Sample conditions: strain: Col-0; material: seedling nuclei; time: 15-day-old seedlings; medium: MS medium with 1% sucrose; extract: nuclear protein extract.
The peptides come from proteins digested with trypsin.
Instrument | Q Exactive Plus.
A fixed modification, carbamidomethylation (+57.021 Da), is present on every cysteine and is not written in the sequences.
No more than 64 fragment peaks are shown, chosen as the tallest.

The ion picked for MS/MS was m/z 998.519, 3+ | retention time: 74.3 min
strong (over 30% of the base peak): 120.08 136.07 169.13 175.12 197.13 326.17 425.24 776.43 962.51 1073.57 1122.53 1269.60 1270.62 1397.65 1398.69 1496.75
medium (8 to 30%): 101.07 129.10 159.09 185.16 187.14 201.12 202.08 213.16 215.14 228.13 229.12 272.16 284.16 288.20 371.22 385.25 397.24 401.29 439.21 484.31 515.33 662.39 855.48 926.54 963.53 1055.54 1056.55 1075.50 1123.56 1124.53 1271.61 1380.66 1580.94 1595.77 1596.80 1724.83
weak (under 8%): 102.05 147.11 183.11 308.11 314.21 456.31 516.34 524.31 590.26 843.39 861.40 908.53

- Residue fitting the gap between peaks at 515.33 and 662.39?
  Observed 147.06, residue mass 147.07, matched to phenylalanine (F).

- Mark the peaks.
  175.12: y1 +R, 288.20: y2 +I, 401.29: y3 +L, 515.33: y4 +N, 662.39: y5 +F, 776.43: y6 +N, 962.51: y7 +W, 1122.53: y8 +C, 1269.60: y9 +F, 1397.65: y10 +Q, 1496.75: y11 +V, 1595.77: y12 +V, 1724.83: y13 +E, 213.16: b2 +LV, 314.21: b3 +T, 371.22: b4 +G, 484.31: b5 +L, 855.48: b10, 926.54: b11 +A, 1073.57: b12 +M[+15.9949], 1398.69: b15 +PVE, 1380.66: y10-NH3, 908.53: b11-H2O, 1055.54: b12-H2O, 185.16: a2, 456.31: a5, 169.13: internal PV-CO, 183.11: internal VT-H2O, 197.13: internal PV, 201.12: internal VT, 202.08: internal GGS, 228.13: internal VQ, 229.12: internal VE, 272.16: internal TGL, 308.11: internal FC, 326.17: internal PVE, 524.31: internal PVEVV, 101.07: immonium Q, 102.05: immonium E, 120.08: immonium F, 159.09: immonium W

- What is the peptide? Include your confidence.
  LVTGLGGSGLAM[+15.9949]PVEVVQFCWNFNLIR
Match confidence: 0.99

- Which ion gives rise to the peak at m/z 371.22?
  That's b4 at m/z 371.22, in other words the first 4 residues (LVTG), charge 1+.

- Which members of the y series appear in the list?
  y1, y2, y3, y4, y5, y6, y7, y8, y9, y10, y11, y12 and y13.

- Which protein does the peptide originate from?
  Probable ribose-5-phosphate isomerase 3, chloroplastic (RPI3, Q9S726), residues 168 to 194; the same sequence is also encoded elsewhere (other genes: 1).